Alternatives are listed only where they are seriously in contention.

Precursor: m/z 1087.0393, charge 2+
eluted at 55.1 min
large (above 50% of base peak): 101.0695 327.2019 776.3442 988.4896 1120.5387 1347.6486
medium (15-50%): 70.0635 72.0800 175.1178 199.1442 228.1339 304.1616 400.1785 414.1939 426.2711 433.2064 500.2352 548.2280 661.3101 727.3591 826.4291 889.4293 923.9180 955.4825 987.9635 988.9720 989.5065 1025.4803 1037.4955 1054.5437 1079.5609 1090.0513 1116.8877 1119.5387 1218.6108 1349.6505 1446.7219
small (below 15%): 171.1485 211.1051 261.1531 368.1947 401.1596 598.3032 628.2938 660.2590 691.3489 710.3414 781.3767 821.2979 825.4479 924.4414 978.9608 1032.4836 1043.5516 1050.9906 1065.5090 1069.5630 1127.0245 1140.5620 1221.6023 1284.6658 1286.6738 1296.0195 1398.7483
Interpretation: VVQVGDEVEVMVLDIDEER
Probability: 90%
Chemical formula: C92H153N23O35S
Monoisotopic mass: 2172.0620 Da
Share of listed intensity explained: 63%
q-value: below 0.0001
Species: Pseudomonas putida
Assignments: y1 175.1178 | y2 304.1616 | y3 433.2064 | y4 548.2280 | y5 661.3101 | y6 776.3442 | y7 889.4293 | y8 988.4896 | y9 1119.5387 | y10 1218.6108 | y11 1347.6486 | y12 1446.7219 | y17(2+) 987.9635 | y18(2+) 1037.4955 | b2 199.1442 | b3 327.2019 | b4 426.2711 | b7 727.3591 | b8 826.4291 | b9 955.4825 | b10 1054.5437 | b12 1284.6658 | y17-H2O(2+) 978.9608 | b7-NH3 710.3414 | a2 171.1485 | int. VQ 228.1339 | V immonium 72.0800 | Q immonium 101.0695 | y9 13C 1120.5387

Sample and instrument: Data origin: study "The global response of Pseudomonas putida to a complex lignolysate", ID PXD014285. Organism: Pseudomonas putida KT2440. Sample details: strain: KT2440; material: cell pellet; time: 10 hours. The sample was digested using trypsin. The instrument in this experiment was 6550 iFunnel Q-TOF LC/MS.